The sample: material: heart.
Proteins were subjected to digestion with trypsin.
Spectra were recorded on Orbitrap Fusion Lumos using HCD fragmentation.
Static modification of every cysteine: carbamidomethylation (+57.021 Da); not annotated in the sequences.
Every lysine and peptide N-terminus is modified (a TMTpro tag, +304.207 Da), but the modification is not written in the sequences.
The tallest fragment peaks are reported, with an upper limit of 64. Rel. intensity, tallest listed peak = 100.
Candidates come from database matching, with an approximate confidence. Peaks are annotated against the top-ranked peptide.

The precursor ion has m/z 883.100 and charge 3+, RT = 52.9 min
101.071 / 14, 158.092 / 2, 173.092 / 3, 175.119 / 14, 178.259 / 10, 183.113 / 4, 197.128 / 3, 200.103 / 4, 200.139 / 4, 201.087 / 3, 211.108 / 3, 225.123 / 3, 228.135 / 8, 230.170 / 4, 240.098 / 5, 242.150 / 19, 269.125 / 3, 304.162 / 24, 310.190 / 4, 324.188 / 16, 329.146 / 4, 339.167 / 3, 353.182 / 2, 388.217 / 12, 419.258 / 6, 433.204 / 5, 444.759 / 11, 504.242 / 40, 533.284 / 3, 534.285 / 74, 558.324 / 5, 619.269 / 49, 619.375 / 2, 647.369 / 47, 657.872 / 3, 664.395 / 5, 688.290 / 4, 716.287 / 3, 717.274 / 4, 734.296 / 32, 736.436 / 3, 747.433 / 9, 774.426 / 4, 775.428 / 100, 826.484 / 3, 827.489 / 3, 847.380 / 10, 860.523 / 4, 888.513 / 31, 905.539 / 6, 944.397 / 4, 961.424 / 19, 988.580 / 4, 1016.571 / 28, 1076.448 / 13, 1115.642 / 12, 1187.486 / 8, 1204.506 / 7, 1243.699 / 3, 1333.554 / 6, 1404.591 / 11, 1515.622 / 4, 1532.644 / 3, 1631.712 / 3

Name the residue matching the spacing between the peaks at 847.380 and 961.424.
The difference is 114.044, which corresponds to asparagine (N), residue mass 114.043.

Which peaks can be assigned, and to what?
175.119 (y1 +R), 304.162 (y2 +E), 433.204 (y3 +E), 504.242 (y4 +A), 619.269 (y5 +D), 734.296 (y6 +N(+0.98)), 847.380 (y7 +L), 961.424 (y8 +N), 1076.448 (y9 +D), 1204.506 (y10 +Q), 1333.554 (y11 +E), 1404.591 (y12 +A), 1532.644 (y13 +Q), 1631.712 (y14 +V), 419.258 (b1 +N), 534.285 (b2 +D), 647.369 (b3 +L), 775.428 (b4 +Q), 888.513 (b5 +L), 1016.571 (b6 +Q), 1115.642 (b7 +V), 1243.699 (b8 +Q), 158.092 (y1-17), 716.287 (y6-18), 717.274 (y6-17), 944.397 (y8-17), 1187.486 (y10-17), 1515.622 (y13-17), 619.375 (a3), 747.433 (a4), 860.523 (a5), 988.580 (a6), 173.092 (internal AE-28), 200.103 (internal QA), 200.139 (internal QV-28), 201.087 (internal AE), 228.135 (internal QV), 242.150 (internal LQ), 329.146 (internal QAE), 101.071 (imm Q)

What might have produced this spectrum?
NDLQLQVQAEQDNLN(+0.98)DAEER (0.99)

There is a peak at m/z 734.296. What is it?
m/z 734.296 corresponds to y6, i.e. the last 6 residues (NDAEER), charge 1+.

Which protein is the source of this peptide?
Myosin-6 (Myh6, Q02566), residues 887 to 906.

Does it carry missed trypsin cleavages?
No missed sites.